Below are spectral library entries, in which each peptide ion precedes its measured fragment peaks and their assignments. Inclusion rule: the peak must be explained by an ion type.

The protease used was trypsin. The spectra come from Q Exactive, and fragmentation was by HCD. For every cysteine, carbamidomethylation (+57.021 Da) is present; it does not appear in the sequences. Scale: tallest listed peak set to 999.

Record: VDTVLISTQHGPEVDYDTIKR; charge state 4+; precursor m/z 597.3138
298.1393; 999 (b3-H2O)
873.4262; 904 (y15²⁺)
173.1283; 865 (internal-TV-CO)
1292.6475; 681 (y11)
215.1024; 670 (b2)
199.1803; 653 (internal-LI-CO)
316.1500; 603 (b3)
715.3564; 574 (y12²⁺)
201.1231; 571 (internal-TV)
517.3453; 563 (y4)
185.1646; 488 (internal-VL-CO)
175.1187; 426 (y1)
929.9679; 424 (y16²⁺)
910.4617; 422 (y7)
795.4371; 422 (y6)
187.1075; 380 (a2)
1235.6251; 378 (y10)
632.3721; 362 (y5)
986.5096; 336 (y17²⁺)
213.1595; 270 (internal-VL)
326.1705; 210 (internal-PEV)
314.2070; 197 (internal-TVL)
217.0816; 194 (internal-DT)
227.1750; 176 (internal-LI)
830.4114; 175 (y14²⁺ M+1)
454.2050; 174 (internal-STQH)
398.2219; 172 (y6²⁺)
397.2079; 161 (b4-H2O)
429.2339; 153 (internal-DTVL)
303.2134; 145 (y2)
1009.5312; 144 (y8)
647.3291; 143 (y11²⁺ M+1)
646.8276; 143 (y11²⁺)
829.9097; 143 (y14²⁺)
771.3747; 137 (y13-NH3²⁺ M+1)
199.0711; 133 (internal-DT-H2O)
1429.7037; 131 (y12)
770.8751; 127 (y13-NH3²⁺)
416.2975; 120 (y3)
Confidence: 99%

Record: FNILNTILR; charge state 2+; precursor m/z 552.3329
120.0808; 999 (imm F)
262.1182; 645 (b2)
86.0968; 625 (imm L/I)
729.4603; 390 (y6)
616.3767; 344 (y5)
842.5441; 209 (y7)
175.1187; 174 (y1)
245.0916; 129 (b2-NH3)
234.1234; 75 (a2)
200.1390; 74 (internal-NI-CO)
375.2018; 74 (b3)
502.3341; 70 (y4)
199.1802; 66 (internal-IL-CO)
956.5870; 65 (y8)
228.1339; 55 (internal-NI)
288.2025; 52 (y2)
401.2864; 44 (y3)
599.3500; 34 (y5-NH3)
271.1760; 31 (y2-NH3)
329.1817; 31 (internal-LNT)
87.0556; 29 (imm N)
227.1751; 27 (internal-IL)
311.1708; 24 (internal-LNT-H2O)
712.4342; 19 (y6-NH3)
216.0974; 19 (internal-NT)
358.1766; 18 (b3-NH3)
215.1387; 18 (internal-TI)
158.0923; 17 (y1-NH3)
442.2650; 17 (internal-ILNT)
598.3663; 16 (y5-H2O)
187.1438; 15 (internal-TI-CO)
341.2175; 14 (internal-NIL)
Confidence: 99%